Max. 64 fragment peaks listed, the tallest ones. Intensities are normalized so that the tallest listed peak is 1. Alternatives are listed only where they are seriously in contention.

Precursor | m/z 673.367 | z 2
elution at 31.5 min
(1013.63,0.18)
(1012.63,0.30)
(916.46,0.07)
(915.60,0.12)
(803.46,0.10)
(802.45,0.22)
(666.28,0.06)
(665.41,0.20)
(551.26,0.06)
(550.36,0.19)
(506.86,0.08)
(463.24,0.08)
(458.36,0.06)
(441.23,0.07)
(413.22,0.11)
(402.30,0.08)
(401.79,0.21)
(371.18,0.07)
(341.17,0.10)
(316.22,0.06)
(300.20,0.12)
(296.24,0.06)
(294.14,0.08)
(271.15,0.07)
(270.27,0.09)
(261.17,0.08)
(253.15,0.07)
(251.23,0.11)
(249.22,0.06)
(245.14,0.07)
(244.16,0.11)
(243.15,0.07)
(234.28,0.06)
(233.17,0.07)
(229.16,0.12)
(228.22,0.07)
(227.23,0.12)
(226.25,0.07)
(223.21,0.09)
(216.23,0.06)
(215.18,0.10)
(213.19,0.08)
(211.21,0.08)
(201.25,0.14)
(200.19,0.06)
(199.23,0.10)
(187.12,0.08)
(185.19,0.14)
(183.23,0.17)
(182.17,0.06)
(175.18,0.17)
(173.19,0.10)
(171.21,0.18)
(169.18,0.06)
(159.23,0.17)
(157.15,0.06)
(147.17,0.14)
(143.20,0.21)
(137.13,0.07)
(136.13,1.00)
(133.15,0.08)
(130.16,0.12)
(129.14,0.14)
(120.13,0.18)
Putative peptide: GIYPLHDVYIR 0.99
PTMs: none; Chemical formula: C64H96N16O16; Calculated monoisotopic mass: 1344.7190 Da; Matched intensity: 48%; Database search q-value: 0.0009; From protein: Small ribosomal subunit protein eS1 (413296, A0A7M7LNL6); Taxon: Apis mellifera
Ion assignments: y1 = 175.18, y4 = 550.36, y5 = 665.41, y6 = 802.45, y6++ = 401.79, y7 = 915.60, y7++ = 458.36, y8 = 1012.63, y8++ = 506.86, b2 = 171.21, y1-H2O = 157.15, y2-H2O = 270.27, b3-H2O = 316.22, b4-H2O = 413.22, a2 = 143.20, imm(Y) = 136.13, y4 13C = 551.26, y5 13C = 666.28, y6 13C = 803.46, y7 13C = 916.46, y8 13C = 1013.63

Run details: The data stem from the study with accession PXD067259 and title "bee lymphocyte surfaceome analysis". Biological source: Apis mellifera. Hemolymph hemocytes pelleted, washed with EDTA-DPBS or EDTA-ABC, cell-surface shaving with trypsin 1 h at 37°C, supernatant further digested 16 h, Omix tip cleanup; nano LC (uPAC column) on Orbitrap Exploris 240, 60 min DDA shotgun. The sample: material: hemocytes; extract: cell-surface tryptic shaving peptides. Proteolytic enzyme: trypsin. Instrument: Orbitrap Exploris 240 (fragmentation by HCD). The fragment scans are low resolution (about ±0.5 m/z).